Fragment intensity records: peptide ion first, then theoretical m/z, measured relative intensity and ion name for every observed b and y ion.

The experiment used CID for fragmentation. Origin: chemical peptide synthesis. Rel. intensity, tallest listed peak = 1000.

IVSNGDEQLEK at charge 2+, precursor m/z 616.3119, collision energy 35
213.160/223 b2
276.155/49 y2
300.192/51 b3
323.674/1 y5++
381.187/1 y6++
389.239/60 y3
409.698/1 y7++
414.235/22 b4
471.256/16 b5
517.298/55 y4
586.283/32 b6
646.341/82 y5
715.326/15 b7
761.368/76 y6
818.389/222 y7
843.384/22 b8
932.432/183 y8
956.468/42 b9
1019.464/1000 y9
1085.511/63 b10
1118.532/44 y10

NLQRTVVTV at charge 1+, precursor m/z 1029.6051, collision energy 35
356.193/195 b3
417.271/49 y4
512.294/770 b4
518.318/104 y5
613.342/310 b5
674.420/229 y6
712.410/301 b6
802.478/198 y7
811.478/670 b7
912.526/1000 b8
915.562/267 y8

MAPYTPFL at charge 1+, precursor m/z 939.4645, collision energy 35
279.170/10 y2
300.138/3 b3
376.223/235 y3
463.201/8 b4
477.271/85 y4
564.249/388 b5
640.334/3 y5
661.301/19 b6
737.387/1000 y6
808.370/121 b7
808.424/121 y7

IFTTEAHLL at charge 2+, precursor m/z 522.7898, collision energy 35
227.145/1 y4++
245.186/16 y2
261.160/336 b2
291.666/1 y5++
342.190/2 y6++
362.207/90 b3
382.245/35 y3
392.714/25 y7++
400.701/11 b7++
453.282/130 y4
457.243/114 b8++
463.255/11 b4
466.248/28 y8++
582.325/57 y5
592.298/60 b5
663.335/13 b6
683.372/152 y6
784.420/1000 y7
800.394/21 b7
913.478/25 b8
931.488/56 y8

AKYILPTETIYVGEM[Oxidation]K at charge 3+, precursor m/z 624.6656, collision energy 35
182.105/1 b3++
200.139/37 b2
212.099/1 y3++
290.144/15 y5++
294.148/29 y2
295.189/6 b5++
343.715/10 b6++
363.203/14 b3
371.676/136 y6++
394.239/9 b7++
423.191/80 y3
428.218/45 y7++
458.761/38 b8++
476.287/121 b4
478.742/41 y8++
480.212/561 y4
509.284/109 b9++
543.263/89 y9++
565.826/292 b10++
579.281/350 y5
589.371/474 b5
593.787/42 y10++
642.313/303 y11++
647.358/158 b11++
686.424/5 b6
696.892/315 b12++
698.855/203 y12++
725.403/152 b13++
742.344/1000 y6
755.397/14 y13++
787.471/35 b7
789.924/22 b14++
836.929/95 y14++
855.428/78 y7
863.442/78 b15++
916.514/44 b8
956.476/50 y8
1017.562/86 b9
1085.518/9 y9
1130.646/77 b10
1186.566/1 y10
1283.619/3 y11
1293.709/9 b11
1396.703/1 y12
1449.799/1 b13

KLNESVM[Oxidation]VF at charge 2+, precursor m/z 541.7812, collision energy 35
166.086/532 y1
242.186/10 b2
265.155/216 y2
336.190/5 b6++
356.229/58 b3
409.707/216 b7++
412.190/326 y3
459.242/1000 b8++
485.272/151 b4
511.258/70 y4
572.304/38 b5
598.291/84 y5
671.372/322 b6
727.333/49 y6
818.408/603 b7
841.376/46 y7
917.476/776 b8
954.460/19 y8